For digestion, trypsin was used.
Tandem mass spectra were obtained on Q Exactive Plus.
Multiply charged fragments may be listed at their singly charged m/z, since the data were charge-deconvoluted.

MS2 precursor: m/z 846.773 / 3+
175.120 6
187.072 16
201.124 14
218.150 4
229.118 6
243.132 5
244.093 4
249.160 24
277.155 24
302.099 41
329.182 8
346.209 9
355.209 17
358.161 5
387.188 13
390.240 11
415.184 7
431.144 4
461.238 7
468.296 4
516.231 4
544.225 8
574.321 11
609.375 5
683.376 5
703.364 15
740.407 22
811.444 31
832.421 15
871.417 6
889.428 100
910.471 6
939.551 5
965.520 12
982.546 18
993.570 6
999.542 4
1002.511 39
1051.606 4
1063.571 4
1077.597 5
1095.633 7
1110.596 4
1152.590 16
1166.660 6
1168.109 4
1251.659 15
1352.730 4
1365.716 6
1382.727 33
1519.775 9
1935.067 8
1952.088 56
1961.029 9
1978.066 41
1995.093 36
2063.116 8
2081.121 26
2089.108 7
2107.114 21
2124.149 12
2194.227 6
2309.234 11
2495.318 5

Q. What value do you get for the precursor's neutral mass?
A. The value is 2537.297 Da, the product of (m/z − 1.00728) and 3.

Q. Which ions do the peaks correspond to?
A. y2 +AK = 218.15, y3 +Q = 346.21, y4 +D = 461.24, y5 +L = 574.32, y6 +E = 703.36, y8 +GE = 889.43, y9 +L = 1002.51, y17 = 1995.09, y18 +E = 2124.15, b2 +GE = 187.07, b3 +D = 302.10, b4 +I = 415.18, b5 +E = 544.23, b8 +PLR = 910.47, b10 +LE = 1152.59, b11 +V = 1251.66, b12 +N = 1365.72, y2-NH3 = 201.12, y3-NH3 = 329.18, y8-H2O = 871.42, y17-NH3 = 1978.07, y18-NH3 = 2107.11, y19-NH3²⁺ = 1110.60, y20-NH3²⁺ = 1168.11, b13-NH3 = 1519.78, a4 = 387.19, a5 = 516.23, int(DI) = 229.12, int(DQ) = 244.09, int(EDI) = 358.16, int(PLRLE) = 609.38

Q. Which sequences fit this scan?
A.
  GEDIEPLRLEVNK[+43.0058]LGEELDQAK, 90%